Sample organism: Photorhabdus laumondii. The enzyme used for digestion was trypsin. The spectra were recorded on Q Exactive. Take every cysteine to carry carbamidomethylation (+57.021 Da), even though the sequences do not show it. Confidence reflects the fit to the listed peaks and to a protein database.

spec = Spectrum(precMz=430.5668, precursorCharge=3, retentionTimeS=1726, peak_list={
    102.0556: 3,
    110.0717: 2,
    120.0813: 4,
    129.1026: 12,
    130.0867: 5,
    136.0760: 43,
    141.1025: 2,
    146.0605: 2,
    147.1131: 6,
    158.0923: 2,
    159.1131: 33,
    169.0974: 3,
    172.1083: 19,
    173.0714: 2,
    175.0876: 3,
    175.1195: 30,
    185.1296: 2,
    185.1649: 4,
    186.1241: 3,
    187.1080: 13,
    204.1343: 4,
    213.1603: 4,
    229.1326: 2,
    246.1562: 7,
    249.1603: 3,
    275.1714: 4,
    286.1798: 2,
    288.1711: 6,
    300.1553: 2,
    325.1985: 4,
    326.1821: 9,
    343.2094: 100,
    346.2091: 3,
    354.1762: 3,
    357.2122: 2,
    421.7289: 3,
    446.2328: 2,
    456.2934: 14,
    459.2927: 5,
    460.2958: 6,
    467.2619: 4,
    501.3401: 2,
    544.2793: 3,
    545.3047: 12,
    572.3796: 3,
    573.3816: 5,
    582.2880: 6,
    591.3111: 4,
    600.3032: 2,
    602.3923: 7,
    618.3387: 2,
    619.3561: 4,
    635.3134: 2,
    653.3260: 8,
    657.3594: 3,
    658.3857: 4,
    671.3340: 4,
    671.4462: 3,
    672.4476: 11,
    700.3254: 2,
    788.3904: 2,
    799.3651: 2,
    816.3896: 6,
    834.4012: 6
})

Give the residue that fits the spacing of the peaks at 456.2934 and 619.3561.
Measured gap 163.0627 versus residue mass 163.0633: a match to tyrosine (Y).

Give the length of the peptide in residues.
11 residues in total.

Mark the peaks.
175.1195 [y1 +R], 246.1562 [y2 +A], 343.2094 [y3 +P], 172.1083 [y3^2+], 456.2934 [y4 +I], 619.3561 [y5 +Y], 600.3032 [b5], 671.3340 [b6 +A], 834.4012 [b7 +Y], 158.0923 [y1-NH3], 229.1326 [y2-NH3], 325.1985 [y3-H2O], 326.1821 [y3-NH3], 788.3904 [y7-NH3], 354.1762 [b3-H2O], 467.2619 [b4-H2O], 582.2880 [b5-H2O], 653.3260 [b6-H2O], 816.3896 [b7-H2O], 102.0556 [a1], 141.1025 [internal PA-CO], 169.0974 [internal PA], 300.1553 [internal LDA], 357.2122 [internal KLD], 136.0760 [immonium Y]

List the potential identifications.
1. ENKLDAYIPAR [99%]